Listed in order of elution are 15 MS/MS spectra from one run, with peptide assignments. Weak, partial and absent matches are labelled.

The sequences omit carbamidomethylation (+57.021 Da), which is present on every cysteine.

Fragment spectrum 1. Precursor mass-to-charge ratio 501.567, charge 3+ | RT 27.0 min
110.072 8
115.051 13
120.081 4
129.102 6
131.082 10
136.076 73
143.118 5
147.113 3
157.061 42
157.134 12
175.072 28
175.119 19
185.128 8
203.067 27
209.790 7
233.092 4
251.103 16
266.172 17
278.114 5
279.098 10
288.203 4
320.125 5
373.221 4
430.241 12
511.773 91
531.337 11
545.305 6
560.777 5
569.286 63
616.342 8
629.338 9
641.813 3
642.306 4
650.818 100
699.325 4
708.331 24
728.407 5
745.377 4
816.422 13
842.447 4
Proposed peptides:
1. SDYDYNVDVTRR 0.99
Labelled peaks:
  175.119 y(1)
  531.337 y(4)
  266.172 y(4)^2
  373.221 y(6)^2
  430.241 y(7)^2
  511.773 y(8)^2
  569.286 y(9)^2
  650.818 y(10)^2
  708.331 y(11)^2
  203.067 b(2)
  629.338 y(5)-NH3
  728.407 y(6)-NH3
  842.447 y(7)-NH3
  560.777 y(9)-NH3^2
  641.813 y(10)-H2O^2
  642.306 y(10)-NH3^2
  699.325 y(11)-H2O^2
  175.072 a(2)
  251.103 DY-CO internal
  278.114 YN internal
  279.098 DY internal
  136.076 Y immonium

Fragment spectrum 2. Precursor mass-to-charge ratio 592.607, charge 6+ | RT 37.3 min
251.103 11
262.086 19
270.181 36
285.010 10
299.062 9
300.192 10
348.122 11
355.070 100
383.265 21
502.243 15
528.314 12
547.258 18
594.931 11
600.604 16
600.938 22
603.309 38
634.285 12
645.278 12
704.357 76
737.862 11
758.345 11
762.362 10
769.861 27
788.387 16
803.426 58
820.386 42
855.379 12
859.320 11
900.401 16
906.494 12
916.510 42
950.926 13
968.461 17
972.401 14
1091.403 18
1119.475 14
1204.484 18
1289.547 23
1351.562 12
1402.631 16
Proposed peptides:
1. VVTMDYAAEHGDIFVTCTGNYHVITHDHM(+15.99)AK at M+2 0.90
Labelled peaks:
  502.243 y(4)
  855.379 y(7)
  968.461 y(8)
  769.861 y(13)^2
  820.386 y(14)^2
  547.258 y(14)^3
  900.401 y(15)^2
  600.604 y(15)^3
  950.926 y(16)^2
  634.285 y(16)^3
  300.192 b(3)
  1289.547 b(12)
  645.278 b(12)^2
  1402.631 b(13)
  737.862 y(13)-CH4SO^2
  788.387 y(14)-CH4SO^2
  348.122 TMD internal
  600.938 y(15)^3 iso1

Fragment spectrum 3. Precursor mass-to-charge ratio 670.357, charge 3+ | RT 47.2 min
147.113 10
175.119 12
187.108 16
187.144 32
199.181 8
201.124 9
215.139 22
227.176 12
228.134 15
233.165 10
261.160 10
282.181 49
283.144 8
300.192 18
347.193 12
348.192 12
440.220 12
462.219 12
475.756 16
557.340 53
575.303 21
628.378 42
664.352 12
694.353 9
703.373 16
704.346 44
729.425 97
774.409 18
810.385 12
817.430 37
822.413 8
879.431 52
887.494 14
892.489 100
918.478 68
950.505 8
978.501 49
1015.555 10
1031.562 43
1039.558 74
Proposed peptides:
1. VQLHTN(+0.98)QGVITIELDAEK 0.98
Labelled peaks:
  147.113 y(1)
  347.193 y(3)
  462.219 y(4)
  575.303 y(5)
  704.346 y(6)
  817.430 y(7)
  918.478 y(8)
  1031.562 y(9)
  228.134 b(2)
  694.353 b(6)
  822.413 b(7)
  879.431 b(8)
  440.220 b(8)^2
  978.501 b(9)
  950.505 a(9)
  664.352 precursor-H2O^3

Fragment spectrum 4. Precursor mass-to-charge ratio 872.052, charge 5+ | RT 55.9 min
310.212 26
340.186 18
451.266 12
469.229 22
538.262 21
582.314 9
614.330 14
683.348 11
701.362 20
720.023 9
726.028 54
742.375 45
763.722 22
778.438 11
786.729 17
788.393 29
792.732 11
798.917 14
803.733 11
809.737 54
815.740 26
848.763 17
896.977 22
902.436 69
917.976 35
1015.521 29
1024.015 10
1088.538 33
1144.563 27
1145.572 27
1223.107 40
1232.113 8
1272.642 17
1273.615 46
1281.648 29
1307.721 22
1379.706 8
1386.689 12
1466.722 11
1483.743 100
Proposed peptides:
1. LHTADPNHRVPHLAFQPDELSSVPVLPIEEINSSYYLR at M+2 0.99
Labelled peaks:
  451.266 y(3)
  614.330 y(4)
  701.362 y(5)
  788.393 y(6)
  902.436 y(7)
  1015.521 y(8)
  1144.563 y(9)
  1273.615 y(10)
  1386.689 y(11)
  1483.743 y(12)
  742.375 y(12)^2
  798.917 y(13)^2
  896.977 y(15)^2
  538.262 b(5)
  917.976 b(16)^2
  1024.015 b(18)^2
  1088.538 b(19)^2
  726.028 b(19)^3
  763.722 b(20)^3
  792.732 b(21)^3
  1232.113 b(22)^2
  1281.648 b(23)^2
  1379.706 b(25)^2
  683.348 y(5)-H2O
  1466.722 y(12)-NH3
  1223.107 b(22)-H2O^2
  1272.642 b(23)-H2O^2
  310.212 PVL internal
  340.186 PIE internal
  469.229 PIEE internal
  582.314 PIEEI internal
  1145.572 y(9) iso1

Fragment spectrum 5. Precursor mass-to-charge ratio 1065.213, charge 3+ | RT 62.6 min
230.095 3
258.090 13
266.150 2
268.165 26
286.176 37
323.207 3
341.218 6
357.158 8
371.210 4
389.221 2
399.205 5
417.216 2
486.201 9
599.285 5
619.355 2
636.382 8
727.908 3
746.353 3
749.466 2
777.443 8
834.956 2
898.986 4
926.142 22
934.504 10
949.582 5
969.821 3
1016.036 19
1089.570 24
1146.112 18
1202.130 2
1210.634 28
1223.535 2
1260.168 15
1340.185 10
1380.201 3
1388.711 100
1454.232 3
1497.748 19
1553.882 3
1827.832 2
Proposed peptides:
1. VVSMPCVELFYAQDVAYRDTVLPPGLPR at M+1 0.99
Labelled peaks:
  636.382 y(6)
  749.466 y(7)
  949.582 y(9)
  727.908 y(13)^2
  1553.882 y(14)
  777.443 y(14)^2
  834.956 y(15)^2
  898.986 y(16)^2
  934.504 y(17)^2
  1016.036 y(18)^2
  1089.570 y(19)^2
  1146.112 y(20)^2
  1210.634 y(21)^2
  1260.168 y(22)^2
  1340.185 y(23)^2
  1388.711 y(24)^2
  1454.232 y(25)^2
  969.821 y(25)^3
  1497.748 y(26)^2
  286.176 b(3)
  417.216 b(4)
  619.355 y(6)-NH3
  1202.130 y(21)-NH3^2
  1380.201 y(24)-NH3^2
  268.165 b(3)-H2O
  399.205 b(4)-H2O
  389.221 a(4)
  230.095 PC-CO internal
  258.090 PC internal
  357.158 PCV internal
  486.201 PCVE internal
  599.285 PCVEL internal
  746.353 PCVELF internal

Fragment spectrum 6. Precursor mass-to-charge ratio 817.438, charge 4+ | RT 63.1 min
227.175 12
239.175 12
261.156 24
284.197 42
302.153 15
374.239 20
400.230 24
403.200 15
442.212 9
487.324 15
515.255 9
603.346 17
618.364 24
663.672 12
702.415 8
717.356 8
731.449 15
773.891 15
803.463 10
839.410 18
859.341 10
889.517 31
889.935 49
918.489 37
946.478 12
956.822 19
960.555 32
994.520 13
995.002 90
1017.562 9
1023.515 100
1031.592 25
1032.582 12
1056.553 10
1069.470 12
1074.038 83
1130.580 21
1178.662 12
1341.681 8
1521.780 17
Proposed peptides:
1. VAILSVTEGEDKPLKYPDMFAAASLMILNK at M+2 0.90
Labelled peaks:
  261.156 y(2)
  374.239 y(3)
  487.324 y(4)
  618.364 y(5)
  731.449 y(6)
  889.517 y(8)
  960.555 y(9)
  1031.592 y(10)
  1178.662 y(11)
  1521.780 y(14)
  1341.681 y(24)^2
  956.822 y(26)^3
  994.520 y(27)^3
  284.197 b(3)
  403.200 ASLM internal

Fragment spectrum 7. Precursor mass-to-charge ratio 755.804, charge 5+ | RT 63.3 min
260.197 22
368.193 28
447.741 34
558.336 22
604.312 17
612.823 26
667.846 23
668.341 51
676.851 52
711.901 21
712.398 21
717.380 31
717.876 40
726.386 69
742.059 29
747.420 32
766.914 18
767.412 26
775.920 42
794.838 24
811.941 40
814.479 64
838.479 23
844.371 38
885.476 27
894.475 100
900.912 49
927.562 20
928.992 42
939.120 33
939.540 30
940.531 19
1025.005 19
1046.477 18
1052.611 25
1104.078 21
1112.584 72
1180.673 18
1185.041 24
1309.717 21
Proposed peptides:
1. QHQFDKVELVQVVPAAQSFEALEQLTGHAEAILK at M+1 0.90
Labelled peaks:
  260.197 y(2)
  838.479 y(8)
  1052.611 y(10)
  1180.673 y(11)
  1309.717 y(12)
  711.901 y(13)^2
  747.420 y(14)^2
  811.941 y(15)^2
  885.476 y(16)^2
  928.992 y(17)^2
  1112.584 y(21)^2
  742.059 y(21)^3
  612.823 b(10)^2
  676.851 b(11)^2
  726.386 b(12)^2
  775.920 b(13)^2
  1104.078 y(21)-NH3^2
  604.312 b(10)-NH3^2
  667.846 b(11)-H2O^2
  668.341 b(11)-NH3^2
  717.380 b(12)-H2O^2
  717.876 b(12)-NH3^2
  766.914 b(13)-H2O^2
  767.412 b(13)-NH3^2
  368.193 PAAQ internal
  712.398 y(13)^2 iso1

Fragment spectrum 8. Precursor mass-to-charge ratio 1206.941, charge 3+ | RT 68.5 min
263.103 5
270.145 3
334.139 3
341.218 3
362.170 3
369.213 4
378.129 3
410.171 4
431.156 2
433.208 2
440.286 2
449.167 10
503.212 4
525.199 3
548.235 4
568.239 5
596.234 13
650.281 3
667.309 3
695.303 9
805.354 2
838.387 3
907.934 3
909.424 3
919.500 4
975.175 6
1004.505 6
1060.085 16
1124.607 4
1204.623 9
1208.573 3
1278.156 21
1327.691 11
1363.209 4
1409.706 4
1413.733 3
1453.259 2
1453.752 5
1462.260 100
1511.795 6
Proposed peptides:
1. ADFDFVPTAVFCEPAIGAVGLTEAQAIAAAGRPER at M+1 0.90
Labelled peaks:
  919.500 y(19)^2
  1060.085 y(22)^2
  1124.607 y(23)^2
  1204.623 y(24)^2
  1278.156 y(25)^2
  1327.691 y(26)^2
  1363.209 y(27)^2
  1413.733 y(28)^2
  1462.260 y(29)^2
  1511.795 y(30)^2
  334.139 b(3)
  449.167 b(4)
  596.234 b(5)
  695.303 b(6)
  1453.259 y(29)-H2O^2
  1453.752 y(29)-NH3^2
  431.156 b(4)-H2O
  568.239 a(5)
  667.309 a(6)
  263.103 DF internal
  270.145 PTA internal
  341.218 IGAV internal
  362.170 DFV internal
  369.213 VPTA internal
  378.129 DFD internal
  410.171 FDF internal
  525.199 DFDF internal

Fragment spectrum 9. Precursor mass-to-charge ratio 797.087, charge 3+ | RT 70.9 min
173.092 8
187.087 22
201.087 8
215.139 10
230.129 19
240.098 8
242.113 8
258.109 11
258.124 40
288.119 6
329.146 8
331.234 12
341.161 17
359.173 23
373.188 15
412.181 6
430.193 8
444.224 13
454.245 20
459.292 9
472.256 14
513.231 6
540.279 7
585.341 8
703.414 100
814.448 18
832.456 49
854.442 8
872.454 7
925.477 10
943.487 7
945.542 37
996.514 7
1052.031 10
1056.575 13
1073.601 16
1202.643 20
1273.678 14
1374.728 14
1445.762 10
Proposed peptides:
1. AWTLITDAAATAEQLEPFQALK at M+1 0.99
Labelled peaks:
  331.234 y(3)
  459.292 y(4)
  703.414 y(6)
  832.456 y(7)
  945.542 y(8)
  1073.601 y(9)
  1202.643 y(10)
  1273.678 y(11)
  1374.728 y(12)
  1445.762 y(13)
  258.124 b(2)
  359.173 b(3)
  472.256 b(4)
  585.341 b(5)
  872.454 b(8)
  943.487 b(9)
  814.448 y(7)-H2O
  1056.575 y(9)-NH3
  341.161 b(3)-H2O
  454.245 b(4)-H2O
  854.442 b(8)-H2O
  925.477 b(9)-H2O
  996.514 b(10)-H2O
  230.129 a(2)
  173.092 AT internal
  201.087 AE internal
  215.139 TL internal
  240.098 EQ-H2O internal
  258.109 EQ internal
  288.119 TDA internal
  329.146 AEQ internal
  373.188 PFQ internal
  430.193 TAEQ internal
  444.224 PFQA internal

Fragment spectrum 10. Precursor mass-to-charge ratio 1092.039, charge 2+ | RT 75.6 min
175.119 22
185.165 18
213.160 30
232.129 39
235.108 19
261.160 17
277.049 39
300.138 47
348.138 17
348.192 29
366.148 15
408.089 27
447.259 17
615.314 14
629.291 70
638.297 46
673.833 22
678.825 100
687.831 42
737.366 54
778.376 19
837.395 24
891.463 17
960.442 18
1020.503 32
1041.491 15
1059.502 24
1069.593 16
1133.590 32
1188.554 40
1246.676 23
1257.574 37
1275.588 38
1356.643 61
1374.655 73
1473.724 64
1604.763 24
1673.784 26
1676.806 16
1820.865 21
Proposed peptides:
1. VTAFDSTHTVESVVMSFIVN 0.90
Labelled peaks:
  232.129 y(2)
  960.442 b(9)
  1059.502 b(10)
  1188.554 b(11)
  1275.588 b(12)
  638.297 b(12)^2
  1374.655 b(13)
  687.831 b(13)^2
  1473.724 b(14)
  737.366 b(14)^2
  1604.763 b(15)
  891.463 y(8)-NH3
  1257.574 b(12)-H2O
  629.291 b(12)-H2O^2
  1356.643 b(13)-H2O
  678.825 b(13)-H2O^2
  1673.784 b(16)-H2O
  837.395 b(16)-H2O^2
  1820.865 b(17)-H2O
  185.165 IV-CO internal
  213.160 IV internal
  235.108 SF internal
  261.160 FI internal
  348.138 MSF-H2O internal
  348.192 SFI internal
  366.148 MSF internal
  447.259 SFIV internal

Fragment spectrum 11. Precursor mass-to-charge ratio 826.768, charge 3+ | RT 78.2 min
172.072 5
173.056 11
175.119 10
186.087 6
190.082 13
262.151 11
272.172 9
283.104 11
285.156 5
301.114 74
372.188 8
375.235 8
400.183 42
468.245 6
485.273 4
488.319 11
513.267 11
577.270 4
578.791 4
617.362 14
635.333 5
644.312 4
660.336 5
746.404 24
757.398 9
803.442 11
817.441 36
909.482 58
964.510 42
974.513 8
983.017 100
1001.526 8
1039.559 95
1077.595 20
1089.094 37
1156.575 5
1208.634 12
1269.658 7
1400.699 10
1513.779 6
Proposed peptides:
1. DGQVIFPDRQLMLFAEEILSR at M+1 0.99
Labelled peaks:
  175.119 y(1)
  262.151 y(2)
  375.235 y(3)
  488.319 y(4)
  617.362 y(5)
  746.404 y(6)
  817.441 y(7)
  964.510 y(8)
  1077.595 y(9)
  1208.634 y(10)
  803.442 y(13)^2
  909.482 y(15)^2
  983.017 y(16)^2
  1039.559 y(17)^2
  1089.094 y(18)^2
  173.056 b(2)
  301.114 b(3)
  400.183 b(4)
  513.267 b(5)
  660.336 b(6)
  1156.575 b(10)
  578.791 b(10)^2
  1269.658 b(11)
  635.333 b(11)^2
  1400.699 b(12)
  1513.779 b(13)
  283.104 b(3)-H2O
  372.188 a(4)
  485.273 a(5)
  186.087 GQ internal
  285.156 GQV internal

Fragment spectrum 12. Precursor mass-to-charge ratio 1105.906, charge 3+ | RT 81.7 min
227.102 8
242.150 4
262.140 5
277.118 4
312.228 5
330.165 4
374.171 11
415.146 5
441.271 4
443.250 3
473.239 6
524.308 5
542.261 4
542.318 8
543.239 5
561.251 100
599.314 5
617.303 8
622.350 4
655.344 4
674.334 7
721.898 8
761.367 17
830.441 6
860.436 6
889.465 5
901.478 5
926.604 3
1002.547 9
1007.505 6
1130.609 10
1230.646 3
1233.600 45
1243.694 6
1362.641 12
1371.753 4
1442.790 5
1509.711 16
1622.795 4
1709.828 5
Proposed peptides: no reliable match

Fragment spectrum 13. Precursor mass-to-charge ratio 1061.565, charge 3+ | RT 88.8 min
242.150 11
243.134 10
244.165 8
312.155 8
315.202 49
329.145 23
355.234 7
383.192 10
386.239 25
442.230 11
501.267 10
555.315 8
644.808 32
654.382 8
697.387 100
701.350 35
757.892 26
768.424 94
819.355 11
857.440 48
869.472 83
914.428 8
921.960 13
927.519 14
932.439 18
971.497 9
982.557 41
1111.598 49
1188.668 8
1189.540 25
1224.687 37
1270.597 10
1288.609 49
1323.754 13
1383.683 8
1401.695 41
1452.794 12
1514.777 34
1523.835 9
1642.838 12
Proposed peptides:
1. M(+15.99)GTGVEELLEQVLLQAEVLELTAPVDAPAK at M+3 0.90
Labelled peaks:
  315.202 y(3)
  386.239 y(4)
  501.267 y(5)
  697.387 y(7)
  768.424 y(8)
  869.472 y(9)
  982.557 y(10)
  1111.598 y(11)
  1224.687 y(12)
  1323.754 y(13)
  1452.794 y(14)
  1523.835 y(15)
  242.150 LQ internal
  243.134 EL internal
  312.155 PVD internal
  329.145 QAE internal
  355.234 LLQ internal
  383.192 APVD internal
  442.230 LQAE internal

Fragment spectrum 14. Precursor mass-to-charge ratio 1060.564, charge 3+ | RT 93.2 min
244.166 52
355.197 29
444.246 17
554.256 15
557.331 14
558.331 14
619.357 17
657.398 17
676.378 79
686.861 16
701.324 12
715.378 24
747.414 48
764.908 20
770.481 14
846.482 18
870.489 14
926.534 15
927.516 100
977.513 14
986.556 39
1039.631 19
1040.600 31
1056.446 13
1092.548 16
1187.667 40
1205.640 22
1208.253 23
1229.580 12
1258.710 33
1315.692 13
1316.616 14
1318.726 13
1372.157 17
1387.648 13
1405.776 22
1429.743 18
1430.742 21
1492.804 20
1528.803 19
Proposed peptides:
1. LPFISVLTDPTMGGVSASFAFLGDVVIAEPK at M+1 0.98
Labelled peaks:
  244.166 y(2)
  444.246 y(4)
  557.331 y(5)
  870.489 y(8)
  927.516 y(9)
  1040.600 y(10)
  1187.667 y(11)
  1258.710 y(12)
  1405.776 y(13)
  1492.804 y(14)
  558.331 b(5)
  657.398 b(6)
  770.481 b(7)
  986.556 b(9)
  1315.692 b(12)
  1429.743 b(14)
  1528.803 b(15)
  355.197 y(3)-H2O
  1430.742 b(14) iso1

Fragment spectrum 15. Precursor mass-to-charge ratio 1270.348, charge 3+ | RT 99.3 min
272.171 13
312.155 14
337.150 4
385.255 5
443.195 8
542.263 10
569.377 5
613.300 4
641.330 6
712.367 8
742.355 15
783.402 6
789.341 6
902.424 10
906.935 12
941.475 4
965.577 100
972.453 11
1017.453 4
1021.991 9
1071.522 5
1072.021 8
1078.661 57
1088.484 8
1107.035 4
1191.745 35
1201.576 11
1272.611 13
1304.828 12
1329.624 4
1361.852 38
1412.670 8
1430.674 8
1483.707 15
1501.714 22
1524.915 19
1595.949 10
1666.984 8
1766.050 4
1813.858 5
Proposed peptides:
1. YPEDAAAAIDALAGTAPDVMVVAAYGLILPAEVLALPR at M+1 0.95
Labelled peaks:
  272.171 y(2)
  385.255 y(3)
  569.377 y(5)
  965.577 y(9)
  1078.661 y(10)
  1191.745 y(11)
  1304.828 y(12)
  1361.852 y(13)
  1524.915 y(14)
  1595.949 y(15)
  1666.984 y(16)
  1766.050 y(17)
  789.341 b(8)
  902.424 b(9)
  1017.453 b(10)
  1088.484 b(11)
  1201.576 b(12)
  1272.611 b(13)
  1329.624 b(14)
  1430.674 b(15)
  1501.714 b(16)
  1412.670 b(15)-H2O
  1483.707 b(16)-H2O
  312.155 PDV internal
  443.195 PDVM internal
  542.263 PDVMV internal
  641.330 PDVMVV internal

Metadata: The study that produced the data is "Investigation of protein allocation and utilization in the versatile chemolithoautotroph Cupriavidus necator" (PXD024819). Taxonomy: Cupriavidus necator H16. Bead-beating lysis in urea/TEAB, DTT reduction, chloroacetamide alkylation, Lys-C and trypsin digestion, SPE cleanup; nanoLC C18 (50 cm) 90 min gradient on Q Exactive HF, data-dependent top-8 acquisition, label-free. The sample: strain: H16 (DSM 428); genome: GCA_000009285.2; material: whole cells; setting: chemostat steady state; medium: minimal medium, ammonium limitation (fructose carbon source); dilution rate: 0.20 per hour. The proteins underwent trypsin digestion. The fragmentation method was HCD, and the measurements were made on Q Exactive HF.